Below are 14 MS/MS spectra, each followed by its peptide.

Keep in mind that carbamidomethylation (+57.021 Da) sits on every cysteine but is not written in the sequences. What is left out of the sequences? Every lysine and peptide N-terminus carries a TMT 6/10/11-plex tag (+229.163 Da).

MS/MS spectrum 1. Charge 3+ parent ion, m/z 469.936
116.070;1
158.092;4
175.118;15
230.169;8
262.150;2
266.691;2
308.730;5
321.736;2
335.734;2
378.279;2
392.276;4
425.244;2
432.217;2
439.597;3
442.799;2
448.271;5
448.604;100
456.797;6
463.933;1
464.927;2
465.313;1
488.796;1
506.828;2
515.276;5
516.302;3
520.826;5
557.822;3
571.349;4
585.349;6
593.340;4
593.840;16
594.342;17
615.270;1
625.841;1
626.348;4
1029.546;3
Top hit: M[+15.9949]KLEQER [0.90]
Modifications: oxidation on M1
Matched intensity: 55%
Protein match: Arginine and glutamate-rich protein 1 (Arglu1, Q3UL36)
Protein's organism: Mus musculus
Neutral mass: 1406.786 Da
Peak annotations:
ion	m/z
y1	175.118
y3	432.217
y6^2	516.302
b4^2	488.796
y1-NH3	158.092
p-CH4SO^3	448.604
p-H2O^3	463.933
intact tag	230.169

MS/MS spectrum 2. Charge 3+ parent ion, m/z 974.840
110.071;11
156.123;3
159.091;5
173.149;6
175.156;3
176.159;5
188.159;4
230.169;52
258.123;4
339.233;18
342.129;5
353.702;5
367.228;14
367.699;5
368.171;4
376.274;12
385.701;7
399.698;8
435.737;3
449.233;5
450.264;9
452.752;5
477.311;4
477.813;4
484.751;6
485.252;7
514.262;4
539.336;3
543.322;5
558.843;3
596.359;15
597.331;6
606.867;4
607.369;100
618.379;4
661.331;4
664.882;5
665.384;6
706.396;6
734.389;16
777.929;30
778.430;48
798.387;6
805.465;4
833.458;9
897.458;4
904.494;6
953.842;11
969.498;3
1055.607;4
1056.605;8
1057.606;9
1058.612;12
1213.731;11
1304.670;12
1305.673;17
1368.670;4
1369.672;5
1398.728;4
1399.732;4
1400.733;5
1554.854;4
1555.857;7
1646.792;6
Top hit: HM[+15.9949]FHVAWVDPEDPYKGYK [0.99]
Modifications: oxidation on M2
Matched intensity: 79%
Protein match: Acetyl-CoA carboxylase 1 (Acaca, Q5SWU9)
Protein's organism: Mus musculus
Neutral mass: 2921.498 Da
Peak annotations:
ion	m/z
y1	376.274
y2	539.336
y3	596.359
y4^2	477.311
y5^2	558.843
y6	1213.731
y6^2	607.369
y7^2	664.882
y9	1554.854
y9^2	777.929
b1	367.228
b2	514.262
b3	661.331
b4	798.387
b4^2	399.698
b5	897.458
b5^2	449.233
b6^2	484.751
b9	1368.670
y12-NH3^2	969.498
b2-CH4SO	450.264
b3-CH4SO	597.331
b4-CH4SO	734.389
b5-CH4SO	833.458
b6-CH4SO	904.494
b9-CH4SO	1304.670
a1	339.233
internal AW	258.123
internal DPE	342.129
internal PYK	618.379
Imm-H	110.071
Imm-W	159.091
intact tag	230.169
y4^2 13C	477.813
b6^2 13C	485.252
y7^2 13C	665.384
y9^2 13C	778.430
b9-CH4SO 13C	1305.673
b9 13C	1369.672
y9 13C	1555.857

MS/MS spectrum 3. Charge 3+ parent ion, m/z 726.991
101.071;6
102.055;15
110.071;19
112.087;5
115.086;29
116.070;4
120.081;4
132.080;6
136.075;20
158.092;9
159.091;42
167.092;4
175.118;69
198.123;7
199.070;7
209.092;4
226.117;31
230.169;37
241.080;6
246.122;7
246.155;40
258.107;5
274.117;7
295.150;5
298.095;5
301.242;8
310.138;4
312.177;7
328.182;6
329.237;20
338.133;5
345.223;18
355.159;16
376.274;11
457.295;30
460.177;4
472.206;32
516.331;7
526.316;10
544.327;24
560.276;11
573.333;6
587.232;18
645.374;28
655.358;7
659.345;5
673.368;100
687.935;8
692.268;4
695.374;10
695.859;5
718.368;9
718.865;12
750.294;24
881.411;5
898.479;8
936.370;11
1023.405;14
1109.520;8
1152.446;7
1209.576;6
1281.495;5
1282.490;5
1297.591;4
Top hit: VQSEPQEESWYDCHR [0.99]
Modifications: only the fixed ones
Matched intensity: 73%
Protein match: Probable ATP-dependent RNA helicase DDX20 (Ddx20, Q9JJY4)
Protein's organism: Mus musculus
Neutral mass: 2177.951 Da
Peak annotations:
ion	m/z
y1	175.118
y2	312.177
y3	472.206
y4	587.232
y5	750.294
y6	936.370
y7	1023.405
y8	1152.446
y9	1281.495
b1	329.237
b2	457.295
b3	544.327
b4	673.368
b6	898.479
y1-NH3	158.092
y2-NH3	295.150
y6-NH3^2	460.177
b3-H2O	526.316
b4-H2O	655.358
a1	301.242
a3	516.331
a4	645.374
internal PQ-CO	198.123
internal PQ	226.117
internal SW-CO	246.122
internal QE	258.107
internal SW	274.117
internal CH	298.095
internal EPQ	355.159
Imm-Q	101.071
Imm-E	102.055
Imm-H	110.071
Imm-R-NH3	112.087
Imm-Y	136.075
Imm-W	159.091
intact tag	230.169
y9 13C	1282.490

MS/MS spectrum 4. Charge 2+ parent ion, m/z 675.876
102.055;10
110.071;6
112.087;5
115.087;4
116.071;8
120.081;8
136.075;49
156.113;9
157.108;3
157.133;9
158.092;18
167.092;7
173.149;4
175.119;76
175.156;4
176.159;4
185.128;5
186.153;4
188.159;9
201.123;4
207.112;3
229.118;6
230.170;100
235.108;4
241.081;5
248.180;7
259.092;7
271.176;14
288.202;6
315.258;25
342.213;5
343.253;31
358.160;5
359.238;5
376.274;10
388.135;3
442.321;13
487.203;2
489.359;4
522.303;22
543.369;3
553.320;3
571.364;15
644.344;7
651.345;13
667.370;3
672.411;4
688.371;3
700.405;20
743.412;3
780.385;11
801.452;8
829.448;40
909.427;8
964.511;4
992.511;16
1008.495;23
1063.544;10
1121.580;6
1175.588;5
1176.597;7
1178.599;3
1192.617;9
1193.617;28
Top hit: IVEEEYALR [0.99]
Modifications: only the fixed ones
Matched intensity: 79%
Protein match: GTPase, IMAP family member 7 (Gimap7, Q8R379)
Protein's organism: Mus musculus
Neutral mass: 1349.737 Da
Peak annotations:
ion	m/z
y1	175.119
y2	288.202
y3	359.238
y4	522.303
y5	651.345
y6	780.385
y7	909.427
y8	1008.495
b1	343.253
b2	442.321
b3	571.364
b4	700.405
b5	829.448
b6	992.511
b7	1063.544
y1-H2O	157.108
y1-NH3	158.092
y2-NH3	271.176
y3-NH3	342.213
a1	315.258
a3	543.369
a4	672.411
a5	801.452
a6	964.511
internal AL-CO	157.133
internal AL	185.128
internal VE-CO	201.123
internal YA-CO	207.112
internal VE	229.118
internal YA	235.108
internal EE-H2O	241.081
internal EE	259.092
internal VEE	358.160
internal EEE	388.135
internal VEEE	487.203
Imm-E	102.055
Imm-R-NH3	112.087
Imm-Y	136.075
intact tag	230.170

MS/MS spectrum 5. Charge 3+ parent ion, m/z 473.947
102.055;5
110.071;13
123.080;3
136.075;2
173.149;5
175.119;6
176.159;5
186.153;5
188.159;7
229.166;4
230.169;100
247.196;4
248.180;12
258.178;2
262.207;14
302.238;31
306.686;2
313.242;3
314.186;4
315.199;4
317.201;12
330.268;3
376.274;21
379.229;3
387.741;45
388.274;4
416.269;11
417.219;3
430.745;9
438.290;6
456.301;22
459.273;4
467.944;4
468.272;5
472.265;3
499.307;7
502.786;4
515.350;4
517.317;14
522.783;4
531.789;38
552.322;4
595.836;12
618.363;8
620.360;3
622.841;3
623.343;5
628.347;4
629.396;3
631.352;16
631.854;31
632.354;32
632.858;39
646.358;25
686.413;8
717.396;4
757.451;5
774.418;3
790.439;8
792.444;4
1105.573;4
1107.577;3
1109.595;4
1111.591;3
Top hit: SVTEAGNRK [0.99]
Modifications: only the fixed ones
Matched intensity: 46%
Protein match: Telomere-associated protein RIF1 (Rif1, Q6PR54)
Protein's organism: Mus musculus
Neutral mass: 1418.819 Da
Peak annotations:
ion	m/z
y1	376.274
y5^2	387.741
y7^2	502.786
y8^2	552.322
b1	317.201
b2	416.269
b3	517.317
b4	646.358
b5	717.396
b6	774.418
b8^2	522.783
y2-NH3	515.350
y2-NH3^2	258.178
y3-NH3	629.396
y3-NH3^2	315.199
y4-NH3	686.413
y5-NH3	757.451
y5-NH3^2	379.229
b3-H2O	499.307
b4-H2O	628.347
a2	388.274
a4	618.363
p-H2O^3	467.944
p-NH3^3	468.272
Imm-E	102.055
intact tag	230.169

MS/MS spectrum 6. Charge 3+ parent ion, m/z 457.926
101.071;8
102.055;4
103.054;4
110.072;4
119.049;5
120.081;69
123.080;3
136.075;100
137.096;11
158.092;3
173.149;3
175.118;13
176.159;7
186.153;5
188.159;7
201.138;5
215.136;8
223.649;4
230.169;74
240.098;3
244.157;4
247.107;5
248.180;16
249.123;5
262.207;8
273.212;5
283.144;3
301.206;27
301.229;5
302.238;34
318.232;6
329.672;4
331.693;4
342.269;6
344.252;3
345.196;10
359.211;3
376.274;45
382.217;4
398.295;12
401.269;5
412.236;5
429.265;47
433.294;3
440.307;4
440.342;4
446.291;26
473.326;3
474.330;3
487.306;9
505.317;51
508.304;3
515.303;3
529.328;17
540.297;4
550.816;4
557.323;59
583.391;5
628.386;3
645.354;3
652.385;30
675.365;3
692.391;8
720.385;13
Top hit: AQQYFEK [0.99]
Modifications: only the fixed ones
Matched intensity: 68%
Protein match: Formin-binding protein 1 (Fnbp1, Q80TY0)
Protein's organism: Mus musculus
Neutral mass: 1370.756 Da
Peak annotations:
ion	m/z
y1	376.274
y2	505.317
y3	652.385
b1	301.206
b2	429.265
b3	557.323
b4	720.385
y2-H2O	487.306
y2-H2O^2	244.157
b2-NH3	412.236
b3-NH3	540.297
a1	273.212
a2	401.269
a3	529.328
a4	692.391
Imm-Q	101.071
Imm-E	102.055
Imm-F	120.081
Imm-Y	136.075
intact tag	230.169

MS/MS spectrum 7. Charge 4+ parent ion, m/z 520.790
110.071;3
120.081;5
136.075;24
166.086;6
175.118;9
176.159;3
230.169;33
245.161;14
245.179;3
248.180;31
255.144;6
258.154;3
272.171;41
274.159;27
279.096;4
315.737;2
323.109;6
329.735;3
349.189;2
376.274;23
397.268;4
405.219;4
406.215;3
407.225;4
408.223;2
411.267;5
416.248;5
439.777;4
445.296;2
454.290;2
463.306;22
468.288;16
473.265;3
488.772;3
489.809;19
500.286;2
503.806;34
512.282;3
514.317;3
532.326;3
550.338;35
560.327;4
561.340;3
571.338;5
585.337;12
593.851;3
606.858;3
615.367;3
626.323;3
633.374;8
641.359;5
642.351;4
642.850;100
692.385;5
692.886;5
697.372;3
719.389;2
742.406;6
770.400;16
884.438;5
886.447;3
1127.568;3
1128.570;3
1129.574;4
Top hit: KAYGGAYDVM[+15.9949]SSK [0.99]
Modifications: oxidation on M10
Matched intensity: 54%
Protein match: Propionyl-CoA carboxylase beta chain, mitochondrial (Pccb, Q99MN9)
Protein's organism: Mus musculus
Neutral mass: 2079.131 Da
Peak annotations:
ion	m/z
y1	376.274
y2	463.306
y3	550.338
y4	697.372
y4^2	349.189
b2^2	329.735
b3^2	411.267
b4^2	439.777
b5^2	468.288
b6^2	503.806
b7^2	585.337
b8^2	642.850
b9^2	692.385
y2-H2O	445.296
y3-H2O	532.326
y4-CH4SO	633.374
internal YD	279.096
Imm-Y	136.075
intact tag	230.169
b9^2 13C	692.886

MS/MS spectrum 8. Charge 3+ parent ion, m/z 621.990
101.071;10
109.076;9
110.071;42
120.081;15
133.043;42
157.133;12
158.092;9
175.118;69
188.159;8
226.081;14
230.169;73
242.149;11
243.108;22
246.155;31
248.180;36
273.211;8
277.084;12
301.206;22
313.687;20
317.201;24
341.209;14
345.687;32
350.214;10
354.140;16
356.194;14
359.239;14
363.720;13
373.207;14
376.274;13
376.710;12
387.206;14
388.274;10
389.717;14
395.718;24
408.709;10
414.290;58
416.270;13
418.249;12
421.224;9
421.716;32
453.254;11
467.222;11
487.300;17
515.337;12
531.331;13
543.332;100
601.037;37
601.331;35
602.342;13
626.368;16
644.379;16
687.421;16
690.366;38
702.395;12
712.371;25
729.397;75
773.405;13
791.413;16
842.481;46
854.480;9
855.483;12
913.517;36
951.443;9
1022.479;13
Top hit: ALEM[+15.9949]TCAIQNQLAR [0.99]
Modifications: oxidation on M4
Matched intensity: 56%
Neutral mass: 1862.948 Da
Peak annotations:
ion	m/z
y1	175.118
y2	246.155
y3	359.239
y4	487.300
y6	729.397
y7	842.481
y8	913.517
b1	301.206
b2	414.290
b3	543.332
b4	690.366
b5	791.413
b6	951.443
b7	1022.479
y1-NH3	158.092
y6-NH3	712.371
b4-CH4SO	626.368
b5-H2O	773.405
a1	273.211
a3	515.337
internal IQ	242.149
internal QN	243.108
internal EM[+15.9949]	277.084
internal IQN	356.194
Imm-Q	101.071
Imm-C(cam)	133.043
intact tag	230.169

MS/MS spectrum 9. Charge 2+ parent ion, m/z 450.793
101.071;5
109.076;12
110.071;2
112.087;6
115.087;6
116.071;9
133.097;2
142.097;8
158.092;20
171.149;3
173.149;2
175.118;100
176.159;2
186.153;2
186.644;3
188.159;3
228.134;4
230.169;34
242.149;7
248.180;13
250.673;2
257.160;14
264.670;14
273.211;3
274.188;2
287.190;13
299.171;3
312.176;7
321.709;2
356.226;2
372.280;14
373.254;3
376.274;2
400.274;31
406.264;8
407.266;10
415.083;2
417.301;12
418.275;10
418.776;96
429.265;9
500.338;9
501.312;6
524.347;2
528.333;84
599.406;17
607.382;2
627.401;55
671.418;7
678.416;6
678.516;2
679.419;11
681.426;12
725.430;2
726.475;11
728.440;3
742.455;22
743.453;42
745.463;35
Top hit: GLAGVVR [0.90]
Modifications: only the fixed ones
Matched intensity: 52%
Protein match: NUR77-1 (Nur77, A0A1Q1MKI1)
Protein's organism: Mus musculus
Neutral mass: 899.571 Da
Peak annotations:
ion	m/z
y1	175.118
y2	274.188
y3	373.254
y5	501.312
b1	287.190
b2	400.274
b4	528.333
b5	627.401
b6	726.475
y1-NH3	158.092
y2-NH3	257.160
y3-NH3	356.226
a2	372.280
a4	500.338
a5	599.406
internal AGV	228.134
internal LAG	242.149
Imm-R-NH3	112.087
intact tag	230.169

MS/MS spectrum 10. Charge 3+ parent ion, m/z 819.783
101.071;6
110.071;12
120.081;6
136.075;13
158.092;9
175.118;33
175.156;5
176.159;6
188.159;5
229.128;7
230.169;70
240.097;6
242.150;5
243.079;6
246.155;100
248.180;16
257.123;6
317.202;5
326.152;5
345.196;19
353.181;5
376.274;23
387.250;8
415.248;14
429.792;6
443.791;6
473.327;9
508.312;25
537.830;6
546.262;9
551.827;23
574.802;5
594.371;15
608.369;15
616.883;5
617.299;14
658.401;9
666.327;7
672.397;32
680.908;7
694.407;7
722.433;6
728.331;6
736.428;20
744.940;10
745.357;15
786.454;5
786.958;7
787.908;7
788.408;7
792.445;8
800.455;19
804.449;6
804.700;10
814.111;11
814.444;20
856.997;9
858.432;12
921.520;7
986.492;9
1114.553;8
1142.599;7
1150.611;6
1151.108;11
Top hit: DAKLESLQQQLQAANDAR [0.99]
Modifications: only the fixed ones
Matched intensity: 64%
Protein match: Nuclear mitotic apparatus protein 1 (Numa1, E9Q7G0)
Protein's organism: Mus musculus
Neutral mass: 2456.327 Da
Peak annotations:
ion	m/z
y1	175.118
y2	246.155
y5	546.262
y6	617.299
y7	745.357
y8	858.432
y9	986.492
y10	1114.553
b1	345.196
b3^2	387.250
b4^2	443.791
b5^2	508.312
b6^2	551.827
b7^2	608.369
b8^2	672.397
b9^2	736.428
b10^2	800.455
b11^2	856.997
y1-NH3	158.092
y2-NH3	229.128
y7-NH3	728.331
a1	317.202
p-NH3^3	814.111
internal LQ	242.150
internal QQ	257.123
Imm-Q	101.071
intact tag	230.169
p-NH3^3 13C	814.444

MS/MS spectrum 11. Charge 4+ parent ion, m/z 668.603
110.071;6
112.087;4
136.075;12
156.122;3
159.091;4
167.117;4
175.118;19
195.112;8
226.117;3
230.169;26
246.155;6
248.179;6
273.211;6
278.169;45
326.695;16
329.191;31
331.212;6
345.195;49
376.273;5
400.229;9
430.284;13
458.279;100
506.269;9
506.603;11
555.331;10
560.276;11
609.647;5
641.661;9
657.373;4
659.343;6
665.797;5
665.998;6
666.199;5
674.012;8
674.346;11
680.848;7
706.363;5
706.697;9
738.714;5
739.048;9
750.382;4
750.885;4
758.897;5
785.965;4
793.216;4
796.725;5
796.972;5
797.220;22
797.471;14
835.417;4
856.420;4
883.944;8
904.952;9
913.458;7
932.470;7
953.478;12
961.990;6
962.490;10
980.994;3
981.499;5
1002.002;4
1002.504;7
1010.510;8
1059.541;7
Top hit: DLPPPPPPDRPYSVGAETRPQR [0.90]
Modifications: only the fixed ones
Matched intensity: 66%
Protein match: E3 ubiquitin-protein ligase CBL (Cbl, P22682)
Protein's organism: Mus musculus
Neutral mass: 2670.383 Da
Peak annotations:
ion	m/z
y1	175.118
y3	400.229
y5	657.373
y5^2	329.191
y12^2	680.848
y13^2	758.897
y13^3	506.269
y16^2	913.458
y17^2	961.990
y17^3	641.661
y18^2	1010.510
y18^3	674.012
y19^3	706.363
y20^3	738.714
b1	345.195
b2	458.279
b3	555.331
y13-NH3^2	750.382
y15-NH3^2	856.420
y16-NH3^2	904.952
y17-NH3^2	953.478
y18-NH3^2	1002.002
a2	430.284
internal PP-CO	167.117
internal PP	195.112
internal PQ	226.117
Imm-R-NH3	112.087
Imm-Y	136.075
intact tag	230.169
y13^3 13C	506.603
y18^3 13C	674.346
y19^3 13C	706.697
y20^3 13C	739.048
y13-NH3^2 13C	750.885
y17^2 13C	962.490
y18-NH3^2 13C	1002.504

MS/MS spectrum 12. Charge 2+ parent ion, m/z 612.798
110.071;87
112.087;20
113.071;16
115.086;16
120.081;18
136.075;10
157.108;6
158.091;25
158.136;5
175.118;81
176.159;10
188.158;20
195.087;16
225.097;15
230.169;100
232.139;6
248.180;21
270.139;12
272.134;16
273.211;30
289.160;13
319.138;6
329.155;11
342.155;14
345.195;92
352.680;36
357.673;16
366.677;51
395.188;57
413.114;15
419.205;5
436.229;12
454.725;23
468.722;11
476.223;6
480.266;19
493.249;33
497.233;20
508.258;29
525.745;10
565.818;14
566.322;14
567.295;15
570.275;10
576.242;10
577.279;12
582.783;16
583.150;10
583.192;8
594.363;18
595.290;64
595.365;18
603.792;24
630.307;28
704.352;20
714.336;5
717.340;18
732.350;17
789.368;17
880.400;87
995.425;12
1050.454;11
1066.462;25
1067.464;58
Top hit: DYSHGFGGR [0.99]
Modifications: only the fixed ones
Matched intensity: 72%
Protein match: Hematopoietic lineage cell-specific protein (Hcls1, P49710)
Protein's organism: Mus musculus
Neutral mass: 1223.581 Da
Peak annotations:
ion	m/z
y1	175.118
y2	232.139
y3	289.160
y4	436.229
y5	493.249
y6	630.307
y7	717.340
y8	880.400
b1	345.195
b2	508.258
b3	595.290
b4	732.350
b4^2	366.677
b5	789.368
b5^2	395.188
b6^2	468.722
b7^2	497.233
b8^2	525.745
y1-H2O	157.108
y1-NH3	158.091
y3-NH3	272.134
y4-NH3	419.205
y5-NH3	476.223
b3-H2O	577.279
b4-H2O	714.336
b4-H2O^2	357.673
a2	480.266
a3	567.295
a4	704.352
p-H2O^2	603.792
internal HG	195.087
internal SH	225.097
internal GFGG	319.138
internal HGF	342.155
Imm-H	110.071
Imm-R-NH3	112.087
Imm-F	120.081
Imm-Y	136.075
intact tag	230.169

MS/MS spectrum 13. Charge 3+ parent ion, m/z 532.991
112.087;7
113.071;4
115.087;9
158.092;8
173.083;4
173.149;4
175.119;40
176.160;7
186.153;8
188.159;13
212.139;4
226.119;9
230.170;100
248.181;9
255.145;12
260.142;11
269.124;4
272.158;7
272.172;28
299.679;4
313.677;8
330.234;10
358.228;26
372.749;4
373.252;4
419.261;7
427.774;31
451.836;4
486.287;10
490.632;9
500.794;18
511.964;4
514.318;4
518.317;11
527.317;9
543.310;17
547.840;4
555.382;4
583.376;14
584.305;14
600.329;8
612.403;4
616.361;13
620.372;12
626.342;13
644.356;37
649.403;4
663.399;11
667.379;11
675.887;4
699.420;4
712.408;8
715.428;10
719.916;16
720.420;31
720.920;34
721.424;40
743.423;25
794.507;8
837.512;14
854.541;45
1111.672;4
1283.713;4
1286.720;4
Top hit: QQGTVPQKPR [0.99]
Modifications: only the fixed ones
Matched intensity: 59%
Protein match: Polymerase delta-interacting protein 3 (Poldip3, Q8BG81)
Protein's organism: Mus musculus
Neutral mass: 1595.951 Da
Peak annotations:
ion	m/z
y1	175.119
y2	272.172
y5	854.541
y5^2	427.774
y8	1111.672
y9^2	620.372
b1	358.228
b2	486.287
b3	543.310
b4	644.356
b5	743.423
b8^2	663.399
y1-NH3	158.092
y2-NH3	255.145
y3-NH3	612.403
y5-NH3	837.512
y5-NH3^2	419.261
b4-H2O	626.342
a1	330.234
a4	616.361
a5	715.428
p-NH3^3	527.317
internal PQ	226.119
internal PQK	583.376
Imm-R-NH3	112.087
intact tag	230.170

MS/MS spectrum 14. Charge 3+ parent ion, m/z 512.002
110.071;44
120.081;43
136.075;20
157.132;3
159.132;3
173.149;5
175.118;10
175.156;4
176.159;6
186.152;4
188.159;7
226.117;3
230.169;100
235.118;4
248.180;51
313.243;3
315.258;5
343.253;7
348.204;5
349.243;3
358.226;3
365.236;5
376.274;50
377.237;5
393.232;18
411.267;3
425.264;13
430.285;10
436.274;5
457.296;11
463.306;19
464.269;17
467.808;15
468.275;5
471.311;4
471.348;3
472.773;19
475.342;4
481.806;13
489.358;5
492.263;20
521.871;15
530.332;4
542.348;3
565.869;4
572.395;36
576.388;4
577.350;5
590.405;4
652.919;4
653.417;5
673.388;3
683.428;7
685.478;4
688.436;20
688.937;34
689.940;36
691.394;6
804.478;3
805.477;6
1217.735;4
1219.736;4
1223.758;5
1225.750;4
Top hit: FDKLPVK [0.99]
Modifications: only the fixed ones
Matched intensity: 42%
Protein match: AT-rich interactive domain-containing protein 1A (Arid1a, A2BH40)
Protein's organism: Mus musculus
Neutral mass: 1532.984 Da
Peak annotations:
ion	m/z
y1	376.274
y2	475.342
y3	572.395
y4	685.478
y5^2	521.871
b1	377.237
b2	492.263
b3^2	425.264
b4^2	481.806
b5^2	530.332
a1	349.243
a2	464.269
internal DKLP	683.428
Imm-F	120.081
intact tag	230.169

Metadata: Organism: Mus musculus. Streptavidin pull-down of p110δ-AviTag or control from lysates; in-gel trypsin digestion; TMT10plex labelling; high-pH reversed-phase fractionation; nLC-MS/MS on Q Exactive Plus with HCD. Sample conditions: material: CD4+ T cell blasts; extract: streptavidin affinity purification; mixed: p110δ-AviTag vs control pull-down, unstimulated vs TCR-stimulated. The proteins were cleaved with trypsin. The measurements used Q Exactive Plus as the mass spectrometer and HCD for fragmentation.